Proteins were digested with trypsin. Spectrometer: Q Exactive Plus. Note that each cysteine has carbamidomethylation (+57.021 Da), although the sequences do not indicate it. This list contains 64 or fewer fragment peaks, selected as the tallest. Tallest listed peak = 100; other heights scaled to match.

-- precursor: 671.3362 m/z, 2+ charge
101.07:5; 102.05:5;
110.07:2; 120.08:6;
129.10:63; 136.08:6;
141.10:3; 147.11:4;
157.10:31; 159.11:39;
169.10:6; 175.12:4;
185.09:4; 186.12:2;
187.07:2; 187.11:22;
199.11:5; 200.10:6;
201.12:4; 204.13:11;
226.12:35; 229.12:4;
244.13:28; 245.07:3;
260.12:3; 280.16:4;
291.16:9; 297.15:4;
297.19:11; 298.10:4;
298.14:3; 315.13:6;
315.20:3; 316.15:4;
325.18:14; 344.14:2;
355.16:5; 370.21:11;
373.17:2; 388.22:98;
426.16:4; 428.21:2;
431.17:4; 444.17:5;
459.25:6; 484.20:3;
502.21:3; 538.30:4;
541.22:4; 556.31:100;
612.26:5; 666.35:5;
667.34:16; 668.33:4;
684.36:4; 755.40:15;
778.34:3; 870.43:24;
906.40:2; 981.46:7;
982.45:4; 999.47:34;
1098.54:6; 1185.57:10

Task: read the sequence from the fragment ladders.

In neutral form, the 2+ precursor at m/z 671.3362 has a mass of 1340.658 Da.

From the C-terminus, the y series, with water plus one proton (19.018) as its origin:
y1 147.11: +128.09 = K
y2 204.13: +57.02 = G
y3 291.16: +87.03 = S
y4 388.22: +97.06 = P
y5 459.25: +71.03 = A
y6 556.31: +97.06 = P
y7 684.36: +128.05 = Q
y8 755.40: +71.04 = A
y9 870.43: +115.03 = D
y10 999.47: +129.04 = E
y11 1098.54: +99.07 = V
y12 1185.57: +87.03 = S
Last y -> MH+ (whole peptide): 156.10 = tentatively R, or G + V, order unknown

b series, N-terminal residue first, counted from a proton (1.007):
b 157.10: +156.09 = tentatively R, or G + V, order unknown
b 244.13: +87.03 = S

That gives {156.09}SVEDAQPAPSGK; these steps do not settle the rest.

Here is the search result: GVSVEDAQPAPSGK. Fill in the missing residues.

GV accounts for the 156.09 gap (calc. 156.090).
The whole peptide comes to 1340.657 Da, against 1340.658 measured.

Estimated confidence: high, 99%
Peak assignments: [(101.07, "imm(Q)"), (102.05, "imm(E)"), (129.10, "a2"), (141.10, "int. PA-CO"), (147.11, "y1"), (157.10, "b2"), (169.10, "int. PA"), (185.09, "int. PS"), (186.12, "y2-H2O"), (187.07, "int. DA"), (187.11, "y2-NH3"), (200.10, "int. AQ"), (201.12, "int. VE-CO"), (204.13, "y2"), (226.12, "b3-H2O"), (229.12, "int. VE"), (244.13, "b3"), (245.07, "int. ED"), (291.16, "y3"), (297.15, "int. AQP"), (298.14, "int. SVE-H2O"), (315.13, "int. DAQ"), (316.15, "int. SVE"), (325.18, "b4-H2O"), (344.14, "int. VED"), (370.21, "y4-H2O"), (388.22, "y4"), (431.17, "int. SVED"), (444.17, "int. EDAQ"), (459.25, "y5"), (538.30, "y6-H2O"), (556.31, "y6"), (666.35, "y7-H2O"), (667.34, "y7-NH3"), (684.36, "y7"), (755.40, "y8"), (870.43, "y9"), (981.46, "y10-H2O"), (982.45, "y10-NH3"), (999.47, "y10"), (1098.54, "y11"), (1185.57, "y12")]